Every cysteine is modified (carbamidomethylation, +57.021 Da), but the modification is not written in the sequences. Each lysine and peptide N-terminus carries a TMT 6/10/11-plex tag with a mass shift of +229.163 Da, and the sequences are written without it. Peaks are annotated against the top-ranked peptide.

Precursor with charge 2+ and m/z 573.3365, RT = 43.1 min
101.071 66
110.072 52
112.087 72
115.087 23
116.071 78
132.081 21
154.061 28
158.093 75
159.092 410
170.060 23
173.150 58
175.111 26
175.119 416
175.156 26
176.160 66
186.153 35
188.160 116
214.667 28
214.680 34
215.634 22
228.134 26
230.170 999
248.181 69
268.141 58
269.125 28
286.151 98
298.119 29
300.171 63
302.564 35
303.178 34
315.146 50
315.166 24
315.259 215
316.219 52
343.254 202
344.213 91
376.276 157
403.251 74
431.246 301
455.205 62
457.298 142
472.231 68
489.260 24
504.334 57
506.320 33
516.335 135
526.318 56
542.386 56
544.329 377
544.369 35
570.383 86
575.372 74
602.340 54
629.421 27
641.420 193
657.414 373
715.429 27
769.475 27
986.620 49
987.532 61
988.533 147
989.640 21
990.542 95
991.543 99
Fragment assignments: 101.07 = Imm-Q | 112.09 = Imm-R-NH3 | 158.09 = y1-NH3+ | 159.09 = Imm-W | 175.12 = y1+ | 230.17 = cleaved tag | 286.15 = y2-NH3+ | 300.17 = LW internal | 303.18 = y2+ | 315.15 = WQ internal | 316.22 = a1+ | 344.21 = b1+ | 403.25 = a2+ | 431.25 = b2+ | 472.23 = y3-NH3+ | 489.26 = y3+ | 516.34 = a3+ | 526.32 = b3-H2O+ | 544.33 = b3+ | 602.34 = y4+ | 629.42 = a4+ | 657.41 = b4+ | 715.43 = y5+
Candidates:
- NSILWQR: 99%
PTMs: only the fixed ones
Formula: C49[13C]4H85N14[15N]O13
Explained intensity: 59%
Backbone bonds with an ion: 6 of 6
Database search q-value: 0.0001
Species: Mus musculus
Order not shown by the fragments: none

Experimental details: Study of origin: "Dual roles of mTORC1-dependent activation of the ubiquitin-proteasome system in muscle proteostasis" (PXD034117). Sample organism: Mus musculus. Sample conditions: material: skeletal muscle. Digestion of the proteins employed trypsin. Spectrometer: Q Exactive HF.